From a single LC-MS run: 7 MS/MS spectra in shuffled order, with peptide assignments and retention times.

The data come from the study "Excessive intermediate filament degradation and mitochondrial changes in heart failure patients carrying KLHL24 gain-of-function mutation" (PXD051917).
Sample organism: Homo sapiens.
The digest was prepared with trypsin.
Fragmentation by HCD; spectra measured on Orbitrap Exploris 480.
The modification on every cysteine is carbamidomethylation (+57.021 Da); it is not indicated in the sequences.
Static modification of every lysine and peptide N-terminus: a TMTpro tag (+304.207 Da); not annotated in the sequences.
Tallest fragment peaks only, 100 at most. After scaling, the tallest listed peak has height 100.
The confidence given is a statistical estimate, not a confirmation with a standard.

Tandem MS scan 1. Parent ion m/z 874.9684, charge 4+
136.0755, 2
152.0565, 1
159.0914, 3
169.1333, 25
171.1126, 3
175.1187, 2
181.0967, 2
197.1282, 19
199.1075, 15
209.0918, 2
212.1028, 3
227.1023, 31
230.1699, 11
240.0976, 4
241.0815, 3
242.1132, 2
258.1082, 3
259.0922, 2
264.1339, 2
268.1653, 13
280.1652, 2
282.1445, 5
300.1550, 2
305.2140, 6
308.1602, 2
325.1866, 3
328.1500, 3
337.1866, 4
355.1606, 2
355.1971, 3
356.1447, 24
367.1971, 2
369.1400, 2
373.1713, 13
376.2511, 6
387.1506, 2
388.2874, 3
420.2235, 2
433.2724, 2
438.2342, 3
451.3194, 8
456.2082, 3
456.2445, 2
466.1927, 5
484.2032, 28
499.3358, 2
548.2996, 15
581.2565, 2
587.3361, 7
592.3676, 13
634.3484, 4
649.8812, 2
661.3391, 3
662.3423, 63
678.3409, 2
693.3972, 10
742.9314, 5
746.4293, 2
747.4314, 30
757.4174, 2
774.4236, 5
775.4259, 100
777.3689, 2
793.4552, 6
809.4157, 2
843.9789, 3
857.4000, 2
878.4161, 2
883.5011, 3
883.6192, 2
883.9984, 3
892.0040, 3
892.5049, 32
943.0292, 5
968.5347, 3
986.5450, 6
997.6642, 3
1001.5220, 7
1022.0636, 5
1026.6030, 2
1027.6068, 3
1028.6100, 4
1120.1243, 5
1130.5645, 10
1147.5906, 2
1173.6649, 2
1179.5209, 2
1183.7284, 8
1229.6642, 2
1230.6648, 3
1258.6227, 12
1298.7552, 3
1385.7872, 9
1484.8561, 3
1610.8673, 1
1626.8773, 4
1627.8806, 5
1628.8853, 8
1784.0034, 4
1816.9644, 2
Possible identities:
1. AGDNIPEEQPVASTPTTVSDGENKK	0.99
Assigned peaks:
451.3194 y1
883.6192 y2
997.6642 y3
499.3358 y3 2+
1183.7284 y5
592.3676 y5 2+
1298.7552 y6
649.8812 y6 2+
1385.7872 y7
693.3972 y7 2+
1484.8561 y8
742.9314 y8 2+
793.4552 y9 2+
843.9789 y10 2+
1784.0034 y11
892.5049 y11 2+
943.0292 y12 2+
986.5450 y13 2+
1022.0636 y14 2+
1120.1243 y16 2+
376.2511 b1
433.2724 b2
548.2996 b3
662.3423 b4
775.4259 b5
1001.5220 b7
1130.5645 b8
1258.6227 b9
883.5011 y11-H2O 2+
883.9984 y11-NH3 2+
757.4174 b5-H2O
634.3484 a4
747.4314 a5
169.1333 internal PV-CO
171.1126 internal VA
181.0967 internal TP-H2O
197.1282 internal PV
199.1075 internal TP
209.0918 internal PE-H2O
227.1023 internal PE
240.0976 internal EQ-H2O
241.0815 internal EE-H2O
258.1082 internal EQ
259.0922 internal EE
268.1653 internal PVA
282.1445 internal TPT-H2O
300.1550 internal TPT
325.1866 internal NIP
355.1606 internal EQP
355.1971 internal PVAS
356.1447 internal PEE
369.1400 internal EEQ-H2O
387.1506 internal EEQ
456.2445 internal PVAST
484.2032 internal PEEQ
581.2565 internal PEEQP
305.2140 tag ion
Probable co-eluting peptide: NDQDTWDYTNPNLSGQGDPGSNPNKR (4+), giving y1 175.1187, b4 777.3689, b5 878.4161, y8 1173.6649, b7 1179.5209
Recorded at 80.2 min

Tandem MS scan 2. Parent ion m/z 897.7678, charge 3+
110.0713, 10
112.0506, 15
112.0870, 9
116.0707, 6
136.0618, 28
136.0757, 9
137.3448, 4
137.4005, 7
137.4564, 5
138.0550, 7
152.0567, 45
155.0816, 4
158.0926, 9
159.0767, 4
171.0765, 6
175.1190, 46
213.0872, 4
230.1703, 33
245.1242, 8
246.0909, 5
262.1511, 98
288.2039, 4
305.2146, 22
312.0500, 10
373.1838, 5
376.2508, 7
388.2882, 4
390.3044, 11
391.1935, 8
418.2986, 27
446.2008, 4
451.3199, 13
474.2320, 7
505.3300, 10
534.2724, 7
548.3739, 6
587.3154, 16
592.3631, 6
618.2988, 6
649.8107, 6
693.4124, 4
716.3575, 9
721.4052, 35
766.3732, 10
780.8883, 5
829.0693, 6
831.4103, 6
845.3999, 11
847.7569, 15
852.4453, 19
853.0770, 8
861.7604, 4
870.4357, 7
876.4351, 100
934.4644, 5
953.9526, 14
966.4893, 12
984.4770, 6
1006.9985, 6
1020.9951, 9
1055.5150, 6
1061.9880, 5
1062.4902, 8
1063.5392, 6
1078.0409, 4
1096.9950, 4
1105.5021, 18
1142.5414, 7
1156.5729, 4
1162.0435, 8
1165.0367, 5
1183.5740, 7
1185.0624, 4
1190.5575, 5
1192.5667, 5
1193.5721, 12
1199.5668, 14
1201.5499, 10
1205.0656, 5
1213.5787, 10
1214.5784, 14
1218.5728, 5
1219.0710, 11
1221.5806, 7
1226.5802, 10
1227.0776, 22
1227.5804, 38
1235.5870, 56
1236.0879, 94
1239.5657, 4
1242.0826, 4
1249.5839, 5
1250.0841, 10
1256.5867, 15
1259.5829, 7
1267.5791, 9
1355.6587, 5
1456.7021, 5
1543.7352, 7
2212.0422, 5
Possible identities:
1. LSSEMNTSTVNSAREELM(ox)ESR	0.99
Assigned peaks:
175.1190 y1
262.1511 y2
391.1935 y3
418.2986 b1
505.3300 b2
592.3631 b3
721.4052 b4
852.4453 b5
966.4893 b6
1020.9951 b16 2+
158.0926 y1-NH3
245.1242 y2-NH3
373.1838 y3-H2O
474.2320 y4-CH4SO
587.3154 y5-CH4SO
716.3575 y6-CH4SO
845.3999 y7-CH4SO
446.2008 y7-H2O 2+
1142.5414 b18-NH3 2+
1250.0841 b20-H2O 2+
390.3044 a1
693.4124 a4
876.4351 p-CH4SO 3+
112.0870 imm(R-NH3)
305.2146 tag ion
Recorded at 85.8 min

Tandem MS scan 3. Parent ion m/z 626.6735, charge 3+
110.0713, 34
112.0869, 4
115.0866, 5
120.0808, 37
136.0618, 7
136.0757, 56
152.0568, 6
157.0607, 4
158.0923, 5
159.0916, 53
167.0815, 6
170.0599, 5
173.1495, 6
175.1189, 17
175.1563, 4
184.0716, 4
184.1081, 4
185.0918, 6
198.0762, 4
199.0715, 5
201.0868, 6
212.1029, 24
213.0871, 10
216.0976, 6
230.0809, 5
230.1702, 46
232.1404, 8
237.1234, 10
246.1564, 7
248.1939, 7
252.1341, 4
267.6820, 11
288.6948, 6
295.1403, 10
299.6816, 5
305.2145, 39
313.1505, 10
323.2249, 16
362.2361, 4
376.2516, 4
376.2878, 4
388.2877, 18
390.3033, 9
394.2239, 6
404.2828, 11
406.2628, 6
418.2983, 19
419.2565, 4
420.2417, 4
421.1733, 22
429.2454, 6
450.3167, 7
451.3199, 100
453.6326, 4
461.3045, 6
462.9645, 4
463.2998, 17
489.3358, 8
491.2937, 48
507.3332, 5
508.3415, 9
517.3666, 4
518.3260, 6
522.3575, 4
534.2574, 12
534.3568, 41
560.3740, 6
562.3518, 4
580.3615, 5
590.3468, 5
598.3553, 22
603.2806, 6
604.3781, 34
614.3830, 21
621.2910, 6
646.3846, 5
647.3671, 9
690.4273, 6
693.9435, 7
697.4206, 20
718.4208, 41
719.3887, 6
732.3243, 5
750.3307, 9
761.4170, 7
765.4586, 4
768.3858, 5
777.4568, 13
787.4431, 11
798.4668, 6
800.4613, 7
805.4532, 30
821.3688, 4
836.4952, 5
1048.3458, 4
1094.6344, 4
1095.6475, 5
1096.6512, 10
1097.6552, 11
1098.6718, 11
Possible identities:
1. WLNSPNTYM(ox)K	0.99
Assigned peaks:
451.3199 y1
598.3553 y2
299.6816 y2 2+
761.4170 y3
491.2937 b1
604.3781 b2
718.4208 b3
805.4532 b4
534.3568 y2-CH4SO
267.6820 y2-CH4SO 2+
697.4206 y3-CH4SO
798.4668 y4-CH4SO
787.4431 b4-H2O
463.2998 a1
690.4273 a3
777.4568 a4
295.1403 internal PNT-H2O
313.1505 internal PNT
136.0757 imm(Y)
159.0916 imm(W)
305.2145 tag ion
Recorded at 91.7 min

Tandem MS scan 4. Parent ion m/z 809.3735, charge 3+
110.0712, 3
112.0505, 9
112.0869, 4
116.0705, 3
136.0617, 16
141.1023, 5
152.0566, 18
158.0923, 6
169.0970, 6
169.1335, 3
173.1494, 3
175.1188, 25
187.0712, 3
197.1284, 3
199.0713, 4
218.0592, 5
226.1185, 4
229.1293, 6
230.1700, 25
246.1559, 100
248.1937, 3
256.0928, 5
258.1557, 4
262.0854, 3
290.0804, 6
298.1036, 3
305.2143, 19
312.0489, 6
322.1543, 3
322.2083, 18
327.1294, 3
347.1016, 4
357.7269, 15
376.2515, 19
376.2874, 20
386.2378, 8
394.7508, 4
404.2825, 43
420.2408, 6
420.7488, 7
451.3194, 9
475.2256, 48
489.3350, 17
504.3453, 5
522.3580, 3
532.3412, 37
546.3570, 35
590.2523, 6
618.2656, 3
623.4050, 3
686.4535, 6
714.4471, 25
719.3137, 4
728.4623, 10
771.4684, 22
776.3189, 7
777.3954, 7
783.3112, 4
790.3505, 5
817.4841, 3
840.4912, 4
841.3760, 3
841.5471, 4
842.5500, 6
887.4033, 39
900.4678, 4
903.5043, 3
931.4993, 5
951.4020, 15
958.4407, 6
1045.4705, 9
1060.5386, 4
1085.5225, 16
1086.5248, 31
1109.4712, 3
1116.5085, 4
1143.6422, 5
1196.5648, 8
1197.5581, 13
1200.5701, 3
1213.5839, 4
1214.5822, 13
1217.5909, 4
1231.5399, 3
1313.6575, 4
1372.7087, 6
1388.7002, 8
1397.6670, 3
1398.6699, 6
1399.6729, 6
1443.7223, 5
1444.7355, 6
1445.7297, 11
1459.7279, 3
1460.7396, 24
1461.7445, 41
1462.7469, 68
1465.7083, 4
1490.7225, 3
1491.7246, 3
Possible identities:
1. ALGPAGCEADASAPATCAEM(ox)R	0.99
Assigned peaks:
175.1188 y1
322.1543 y2
783.3112 y6
951.4020 y8
1109.4712 y10
376.2515 b1
489.3350 b2
546.3570 b3
714.4471 b5
771.4684 b6
931.4993 b7
1060.5386 b8
158.0923 y1-NH3
258.1557 y2-CH4SO
618.2656 y5-CH4SO
719.3137 y6-CH4SO
790.3505 y7-CH4SO
887.4033 y8-CH4SO
958.4407 y9-CH4SO
1045.4705 y10-CH4SO
1116.5085 y11-CH4SO
1231.5399 y12-CH4SO
686.4535 a5
903.5043 a7
112.0869 imm(R-NH3)
305.2143 tag ion
Recorded at 71.8 min

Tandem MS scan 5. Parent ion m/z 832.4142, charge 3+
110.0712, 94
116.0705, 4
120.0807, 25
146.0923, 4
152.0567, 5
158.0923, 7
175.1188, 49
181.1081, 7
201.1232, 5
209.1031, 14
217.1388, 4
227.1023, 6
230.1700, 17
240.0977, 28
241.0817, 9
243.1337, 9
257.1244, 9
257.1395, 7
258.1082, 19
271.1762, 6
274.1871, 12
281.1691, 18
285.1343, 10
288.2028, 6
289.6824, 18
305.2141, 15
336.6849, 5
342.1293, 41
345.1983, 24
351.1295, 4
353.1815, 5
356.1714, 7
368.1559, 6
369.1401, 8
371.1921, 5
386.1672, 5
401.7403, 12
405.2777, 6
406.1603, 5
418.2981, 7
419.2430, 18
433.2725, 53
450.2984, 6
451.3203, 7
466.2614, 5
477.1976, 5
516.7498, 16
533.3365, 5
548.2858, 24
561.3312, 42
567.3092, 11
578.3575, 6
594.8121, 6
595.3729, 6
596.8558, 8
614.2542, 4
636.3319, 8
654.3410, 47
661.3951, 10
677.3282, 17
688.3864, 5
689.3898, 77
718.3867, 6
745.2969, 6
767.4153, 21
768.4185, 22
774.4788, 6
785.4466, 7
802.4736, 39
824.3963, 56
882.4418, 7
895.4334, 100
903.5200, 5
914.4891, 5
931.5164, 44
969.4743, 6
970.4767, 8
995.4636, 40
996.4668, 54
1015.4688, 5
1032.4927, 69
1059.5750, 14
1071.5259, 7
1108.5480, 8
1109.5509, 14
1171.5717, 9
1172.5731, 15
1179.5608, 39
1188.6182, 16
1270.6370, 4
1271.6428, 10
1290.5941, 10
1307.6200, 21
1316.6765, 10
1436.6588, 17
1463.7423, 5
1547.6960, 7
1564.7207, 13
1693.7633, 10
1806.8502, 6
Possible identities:
1. QQQLEQEQFHAFEEMIR	0.99
Assigned peaks:
175.1188 y1
288.2028 y2
419.2430 y3
548.2858 y4
677.3282 y5
824.3963 y6
895.4334 y7
1032.4927 y8
516.7498 y8 2+
1179.5608 y9
1307.6200 y10
1436.6588 y11
1564.7207 y12
1693.7633 y13
1806.8502 y14
433.2725 b1
561.3312 b2
689.3898 b3
802.4736 b4
931.5164 b5
1059.5750 b6
1188.6182 b7
1316.6765 b8
1463.7423 b9
158.0923 y1-NH3
271.1762 y2-NH3
1015.4688 y8-NH3
1290.5941 y10-NH3
1547.6960 y12-NH3
785.4466 b4-NH3
914.4891 b5-NH3
405.2777 a1
533.3365 a2
661.3951 a3
774.4788 a4
903.5200 a5
181.1081 internal HA-CO
209.1031 internal HA
240.0977 internal EQ-H2O
243.1337 internal LE
257.1244 internal QQ
257.1395 internal FH-CO
258.1082 internal EQ
285.1343 internal FH
353.1815 internal QLE-H2O
356.1714 internal FHA
368.1559 internal QEQ-H2O
371.1921 internal QLE
386.1672 internal QEQ
406.1603 internal FEE
477.1976 internal AFEE
110.0712 imm(H)
120.0807 imm(F)
305.2141 tag ion
Recorded at 107.5 min

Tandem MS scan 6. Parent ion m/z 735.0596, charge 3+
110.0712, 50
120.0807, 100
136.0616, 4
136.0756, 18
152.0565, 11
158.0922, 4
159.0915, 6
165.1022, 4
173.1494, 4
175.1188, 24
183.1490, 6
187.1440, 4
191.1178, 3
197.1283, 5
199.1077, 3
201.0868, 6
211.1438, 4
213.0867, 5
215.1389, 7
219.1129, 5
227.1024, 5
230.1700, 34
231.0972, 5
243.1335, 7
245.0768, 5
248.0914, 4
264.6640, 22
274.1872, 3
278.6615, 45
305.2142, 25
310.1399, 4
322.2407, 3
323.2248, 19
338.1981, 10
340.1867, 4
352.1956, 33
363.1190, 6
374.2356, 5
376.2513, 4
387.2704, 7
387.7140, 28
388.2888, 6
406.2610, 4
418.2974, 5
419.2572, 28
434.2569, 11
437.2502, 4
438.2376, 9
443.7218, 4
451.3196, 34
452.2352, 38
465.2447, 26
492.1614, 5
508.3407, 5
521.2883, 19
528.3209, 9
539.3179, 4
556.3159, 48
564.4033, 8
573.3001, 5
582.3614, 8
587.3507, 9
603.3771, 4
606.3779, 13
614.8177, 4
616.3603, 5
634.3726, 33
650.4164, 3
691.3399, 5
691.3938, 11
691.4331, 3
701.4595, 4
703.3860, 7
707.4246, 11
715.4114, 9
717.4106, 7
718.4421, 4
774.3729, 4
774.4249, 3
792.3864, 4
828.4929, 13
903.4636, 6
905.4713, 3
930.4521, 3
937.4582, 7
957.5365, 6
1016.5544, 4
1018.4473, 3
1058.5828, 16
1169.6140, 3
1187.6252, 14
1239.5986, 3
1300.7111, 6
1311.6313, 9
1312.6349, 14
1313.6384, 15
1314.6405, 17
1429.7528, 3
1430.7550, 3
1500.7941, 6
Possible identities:
1. NHFAEIETELQAELVR	0.99
Assigned peaks:
175.1188 y1
274.1872 y2
387.2704 y3
587.3507 y5
715.4114 y6
828.4929 y7
957.5365 y8
1058.5828 y9
1187.6252 y10
1300.7111 y11
1429.7528 y12
1500.7941 y13
419.2572 b1
556.3159 b2
278.6615 b2 2+
703.3860 b3
352.1956 b3 2+
774.4249 b4
387.7140 b4 2+
903.4636 b5
452.2352 b5 2+
1016.5544 b6
573.3001 b7 2+
158.0922 y1-NH3
1169.6140 y10-H2O
443.7218 b5-NH3 2+
614.8177 b8-H2O 2+
528.3209 a2
191.1178 internal FA-CO
201.0868 internal AE
213.0867 internal ET-H2O
215.1389 internal EI-CO
219.1129 internal FA
231.0972 internal ET
243.1335 internal EI
110.0712 imm(H)
120.0807 imm(F)
305.2142 tag ion
1430.7550 y12 13C
Recorded at 114.5 min

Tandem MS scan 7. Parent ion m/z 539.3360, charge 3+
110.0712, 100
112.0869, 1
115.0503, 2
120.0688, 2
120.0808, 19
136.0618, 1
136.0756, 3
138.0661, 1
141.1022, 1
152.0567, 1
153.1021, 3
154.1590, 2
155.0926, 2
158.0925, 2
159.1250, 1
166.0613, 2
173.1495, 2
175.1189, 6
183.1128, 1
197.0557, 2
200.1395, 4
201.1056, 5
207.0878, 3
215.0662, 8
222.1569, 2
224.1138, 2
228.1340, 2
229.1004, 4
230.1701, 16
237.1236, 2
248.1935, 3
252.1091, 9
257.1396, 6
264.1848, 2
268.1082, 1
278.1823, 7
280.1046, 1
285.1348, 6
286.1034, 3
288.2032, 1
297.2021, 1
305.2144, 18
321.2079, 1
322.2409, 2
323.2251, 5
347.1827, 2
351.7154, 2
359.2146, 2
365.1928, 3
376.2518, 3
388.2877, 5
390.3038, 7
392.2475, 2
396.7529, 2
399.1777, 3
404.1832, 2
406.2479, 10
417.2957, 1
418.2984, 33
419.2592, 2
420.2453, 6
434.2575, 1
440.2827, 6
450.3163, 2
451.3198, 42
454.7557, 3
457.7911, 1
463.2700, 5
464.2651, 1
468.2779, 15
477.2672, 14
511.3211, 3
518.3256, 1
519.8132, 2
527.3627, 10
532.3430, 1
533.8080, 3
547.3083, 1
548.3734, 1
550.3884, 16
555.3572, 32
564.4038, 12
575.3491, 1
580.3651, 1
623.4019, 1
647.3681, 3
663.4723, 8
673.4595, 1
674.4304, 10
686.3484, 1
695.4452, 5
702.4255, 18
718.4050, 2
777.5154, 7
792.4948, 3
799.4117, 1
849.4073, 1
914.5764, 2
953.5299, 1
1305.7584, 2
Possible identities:
1. LHFHNLVK	0.99
Assigned peaks:
451.3198 y1
550.3884 y2
663.4723 y3
777.5154 y4
914.5764 y5
457.7911 y5 2+
418.2984 b1
555.3572 b2
278.1823 b2 2+
702.4255 b3
351.7154 b3 2+
420.2453 b4 2+
953.5299 b5
477.2672 b5 2+
533.8080 b6 2+
390.3038 a1
527.3627 a2
674.4304 a3
200.1395 internal NL-CO
224.1138 internal HN-CO
228.1340 internal NL
252.1091 internal HN
257.1396 internal HF-CO
285.1348 internal HF
365.1928 internal HNL
399.1777 internal FHN
464.2651 internal HNLV
110.0712 imm(H)
120.0808 imm(F)
305.2144 tag ion
Recorded at 81.3 min